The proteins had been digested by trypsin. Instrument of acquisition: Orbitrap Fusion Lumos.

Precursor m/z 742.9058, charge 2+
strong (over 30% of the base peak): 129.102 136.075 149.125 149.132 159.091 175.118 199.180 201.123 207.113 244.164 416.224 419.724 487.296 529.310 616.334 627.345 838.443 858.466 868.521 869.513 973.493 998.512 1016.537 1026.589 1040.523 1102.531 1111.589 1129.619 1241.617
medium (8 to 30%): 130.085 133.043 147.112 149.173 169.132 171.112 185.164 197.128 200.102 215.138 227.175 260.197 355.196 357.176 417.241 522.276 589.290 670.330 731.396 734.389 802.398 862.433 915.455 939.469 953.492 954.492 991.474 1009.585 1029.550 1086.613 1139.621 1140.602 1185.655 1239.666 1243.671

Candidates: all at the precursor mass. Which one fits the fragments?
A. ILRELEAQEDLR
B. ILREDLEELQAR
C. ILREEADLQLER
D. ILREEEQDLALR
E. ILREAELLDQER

Choose B, ILREDLEELQAR. Counting the matched b and y ions gives 4 for A, 11 for B, 5 for C, 4 for D and 4 for E.

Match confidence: very strong, 99%
Fragment annotation: 175.118: y(1), 487.296: y(4), 616.334: y(5), 858.466: y(7), 973.493: y(8), 1102.531: y(9), 227.175: b(2), 627.345: b(5), 998.512: b(8), 1111.589: b(9), 1239.666: b(10), 1241.617: y(10)-NH3, 199.180: a(2), 734.389: precursor-NH3²⁺